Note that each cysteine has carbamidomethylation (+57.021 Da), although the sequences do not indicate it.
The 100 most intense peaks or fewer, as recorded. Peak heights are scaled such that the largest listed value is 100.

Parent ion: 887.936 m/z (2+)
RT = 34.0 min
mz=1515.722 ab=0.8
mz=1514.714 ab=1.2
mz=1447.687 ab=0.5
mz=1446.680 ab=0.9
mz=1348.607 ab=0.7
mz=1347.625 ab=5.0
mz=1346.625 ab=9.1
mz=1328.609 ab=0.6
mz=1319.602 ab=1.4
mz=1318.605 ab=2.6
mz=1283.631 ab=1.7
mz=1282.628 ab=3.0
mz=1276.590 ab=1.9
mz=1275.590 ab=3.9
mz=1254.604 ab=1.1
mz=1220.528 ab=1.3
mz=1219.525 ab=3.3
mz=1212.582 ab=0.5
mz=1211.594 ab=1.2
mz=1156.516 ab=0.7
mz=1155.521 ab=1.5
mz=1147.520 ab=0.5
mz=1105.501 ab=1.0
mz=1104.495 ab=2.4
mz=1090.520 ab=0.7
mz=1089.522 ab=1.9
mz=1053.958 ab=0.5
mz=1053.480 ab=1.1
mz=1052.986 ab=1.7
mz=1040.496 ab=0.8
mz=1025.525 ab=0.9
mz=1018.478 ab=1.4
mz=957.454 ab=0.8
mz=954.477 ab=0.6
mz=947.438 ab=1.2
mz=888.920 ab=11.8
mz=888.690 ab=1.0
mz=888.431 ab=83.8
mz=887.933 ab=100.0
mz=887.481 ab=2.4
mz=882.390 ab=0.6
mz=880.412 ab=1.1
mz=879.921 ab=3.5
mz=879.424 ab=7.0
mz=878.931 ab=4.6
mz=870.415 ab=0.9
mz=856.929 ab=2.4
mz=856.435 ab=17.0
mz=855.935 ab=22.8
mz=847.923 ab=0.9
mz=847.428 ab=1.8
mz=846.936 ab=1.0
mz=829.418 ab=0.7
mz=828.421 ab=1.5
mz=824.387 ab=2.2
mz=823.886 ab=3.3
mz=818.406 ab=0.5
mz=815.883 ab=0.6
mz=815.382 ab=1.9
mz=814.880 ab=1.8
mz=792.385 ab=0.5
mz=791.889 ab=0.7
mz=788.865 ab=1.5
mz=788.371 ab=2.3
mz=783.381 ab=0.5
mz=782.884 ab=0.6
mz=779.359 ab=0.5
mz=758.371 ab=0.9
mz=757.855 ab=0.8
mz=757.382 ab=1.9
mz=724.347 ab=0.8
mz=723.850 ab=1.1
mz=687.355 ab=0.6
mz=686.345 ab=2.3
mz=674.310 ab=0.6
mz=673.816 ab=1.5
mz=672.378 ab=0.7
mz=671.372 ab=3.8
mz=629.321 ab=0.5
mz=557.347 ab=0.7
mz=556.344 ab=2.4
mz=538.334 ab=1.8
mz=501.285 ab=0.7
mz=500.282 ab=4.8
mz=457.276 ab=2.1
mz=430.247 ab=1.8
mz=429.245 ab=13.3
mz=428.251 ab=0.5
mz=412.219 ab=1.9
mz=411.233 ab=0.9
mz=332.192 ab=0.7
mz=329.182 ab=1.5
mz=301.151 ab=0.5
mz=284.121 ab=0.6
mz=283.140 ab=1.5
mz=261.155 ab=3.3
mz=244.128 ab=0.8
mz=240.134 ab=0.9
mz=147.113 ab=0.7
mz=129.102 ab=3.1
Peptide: KAEKVDM[Oxidation]EAAGEAPANK
How sure: almost certain
Modifications: oxidation on M7; Formula: C73H123N21O28S; Calculated mass: 1773.8567 Da; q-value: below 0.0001; From protein: Small ribosomal subunit protein uS2 (rpsB, A0AB37MFR7); Residues: 229-245; Species: Bacteroides intestinalis; Neutral mass: 1773.857 Da
Peak assignments:
129.102	y1-H2O
147.113	y1
240.134	APA internal
244.128	y2-NH3
261.155	y2
283.140	PAN internal
329.182	b3
332.192	y3
411.233	y4-H2O
412.219	y4-NH3
428.251	AEKV internal
429.245	y4
430.247	y4 isotope
457.276	b4
500.282	y5
501.285	y5 isotope
538.334	b5-H2O
556.344	b5
557.347	b5 isotope
629.321	y6
671.372	b6
672.378	b6 isotope
673.816	b13 2+
686.345	y7
723.850	y14 2+
724.347	y14 2+ isotope
757.382	y8
757.855	b15 2+
779.359	y15-H2O 2+
788.371	y15 2+
791.889	y16-CH4SO 2+
792.385	y16-CH4SO 2+ isotope
814.880	b16 2+
815.382	b16 2+ isotope
815.883	b16 2+ 2nd isotope
818.406	b7
823.886	y16 2+
824.387	y16 2+ isotope
828.421	y9
829.418	y9 isotope
855.935	precursor-CH4SO 2+
856.435	precursor-CH4SO 2+ isotope
856.929	precursor-CH4SO 2+ 2nd isotope
878.931	precursor-H2O 2+
879.424	precursor-NH3 2+
879.921	precursor-NH3 2+ isotope
887.933	precursor 2+
888.431	precursor 2+ isotope
957.454	y10
1018.478	b9
1025.525	b10-CH4SO
1040.496	y11-CH4SO
1089.522	b10
1090.520	b10 isotope
1104.495	y11
1105.501	y11 isotope
1155.521	y12-CH4SO
1156.516	y12-CH4SO isotope
1211.594	b12-CH4SO
1219.525	y12
1220.528	y12 isotope
1275.590	b12
1276.590	b12 isotope
1282.628	b13-CH4SO
1283.631	b13-CH4SO isotope
1328.609	b13-H2O
1346.625	b13
1347.625	b13 isotope
1446.680	y14
1447.687	y14 isotope
1514.714	b15
1515.722	b15 isotope

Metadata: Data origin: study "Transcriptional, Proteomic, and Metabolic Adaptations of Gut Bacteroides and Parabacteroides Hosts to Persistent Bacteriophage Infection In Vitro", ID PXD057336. Protease used: trypsin. Spectra were recorded on Orbitrap Exploris 480 using HCD fragmentation.